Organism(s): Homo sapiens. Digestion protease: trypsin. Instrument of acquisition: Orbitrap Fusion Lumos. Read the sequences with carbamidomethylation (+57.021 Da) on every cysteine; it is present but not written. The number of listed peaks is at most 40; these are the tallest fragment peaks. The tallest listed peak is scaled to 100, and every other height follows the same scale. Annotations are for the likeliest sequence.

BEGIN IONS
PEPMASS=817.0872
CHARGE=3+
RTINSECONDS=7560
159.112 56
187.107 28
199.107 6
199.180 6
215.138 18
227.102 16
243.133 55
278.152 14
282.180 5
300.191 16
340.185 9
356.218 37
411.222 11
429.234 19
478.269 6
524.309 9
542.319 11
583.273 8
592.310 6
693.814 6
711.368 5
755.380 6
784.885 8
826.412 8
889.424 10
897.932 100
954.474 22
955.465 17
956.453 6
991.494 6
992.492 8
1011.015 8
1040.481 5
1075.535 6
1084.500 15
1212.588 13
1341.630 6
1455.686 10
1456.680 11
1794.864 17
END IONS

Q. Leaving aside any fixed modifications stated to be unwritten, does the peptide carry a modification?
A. No modifications to list.

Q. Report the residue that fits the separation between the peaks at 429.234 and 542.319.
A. Peak-to-peak difference 113.085; matches leucine or isoleucine (L/I), residue mass 113.084.

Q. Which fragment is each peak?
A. y2 at 278.152, y4 at 478.269, y5 at 592.310, y6 at 755.380, y7 at 826.412, y8 at 955.465, y9 at 1084.500, y10 at 1212.588, y11 at 1341.630, y12 at 1455.686, y13²⁺ at 784.885, y15 at 1794.864, y15²⁺ at 897.932, y16²⁺ at 954.474, y17²⁺ at 1011.015, y18²⁺ at 1075.535, b2 at 187.107, b3 at 300.191, b4 at 429.234, b5 at 542.319, y15-NH3²⁺ at 889.424, b3-H2O at 282.180, b4-H2O at 411.222, b5-H2O at 524.309, a2 at 159.112, int. PE-CO at 199.107, int. LE-CO at 215.138, int. PE at 227.102, int. LE at 243.133, int. IPE at 340.185, int. LEL at 356.218, int. PELNE at 583.273, int. PELNEK at 711.368, y12+i at 1456.680

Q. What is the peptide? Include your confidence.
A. SVLELIPELNEKEEAYNSLMK
P(correct): 99%

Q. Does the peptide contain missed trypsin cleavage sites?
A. Missed cleavage count: 1; located after K12.

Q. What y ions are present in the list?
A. y2, y4, y5, y6, y7, y8, y9, y10, y11, y12, y13, y15, y16, y17 and y18.